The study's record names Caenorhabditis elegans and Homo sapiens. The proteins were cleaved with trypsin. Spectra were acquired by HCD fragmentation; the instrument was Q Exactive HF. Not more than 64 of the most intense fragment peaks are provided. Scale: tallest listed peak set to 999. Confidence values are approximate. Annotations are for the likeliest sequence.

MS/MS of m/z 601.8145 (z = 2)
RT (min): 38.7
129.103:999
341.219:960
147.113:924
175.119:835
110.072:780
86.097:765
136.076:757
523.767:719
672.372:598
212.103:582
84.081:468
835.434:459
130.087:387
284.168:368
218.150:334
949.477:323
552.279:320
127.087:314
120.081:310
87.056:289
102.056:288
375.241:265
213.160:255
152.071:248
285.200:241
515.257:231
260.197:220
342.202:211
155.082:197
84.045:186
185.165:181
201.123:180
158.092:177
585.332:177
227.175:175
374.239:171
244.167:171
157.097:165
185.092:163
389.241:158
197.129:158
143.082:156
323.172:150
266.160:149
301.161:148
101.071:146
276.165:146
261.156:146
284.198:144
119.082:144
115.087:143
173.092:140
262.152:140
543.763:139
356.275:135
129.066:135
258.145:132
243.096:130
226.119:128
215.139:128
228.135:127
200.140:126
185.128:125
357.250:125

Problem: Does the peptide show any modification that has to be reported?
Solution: No reportable modification.

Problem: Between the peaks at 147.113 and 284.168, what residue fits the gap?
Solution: Here the gap is 137.055, a match for histidine (H) with its residue mass of 137.059.

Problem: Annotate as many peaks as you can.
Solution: 147.113 y1 +K | 284.168 y2 +H | 585.332 y5 +STL | 672.372 y6 +S | 835.434 y7 +Y | 949.477 y8 +N | 523.767 y9 2+ +P | 552.279 y10 2+ +G | 157.097 b2 +VG | 130.087 y1-NH3 | 266.160 y2-H2O | 515.257 y9-NH3 2+ | 543.763 y10-NH3 2+ | 129.103 a2 | 127.087 internal GP-CO | 155.082 internal GP | 197.129 internal TL-H2O | 212.103 internal PN | 215.139 internal TL | 84.081 immonium K-NH3 | 86.097 immonium L/I | 87.056 immonium N | 110.072 immonium H | 136.076 immonium Y

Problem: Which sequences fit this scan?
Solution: VGPNYSSTLHK
ID confidence: 99%
Competing matches: none in contention

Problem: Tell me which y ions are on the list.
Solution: y1, y2, y5, y6, y7, y8, y9 and y10.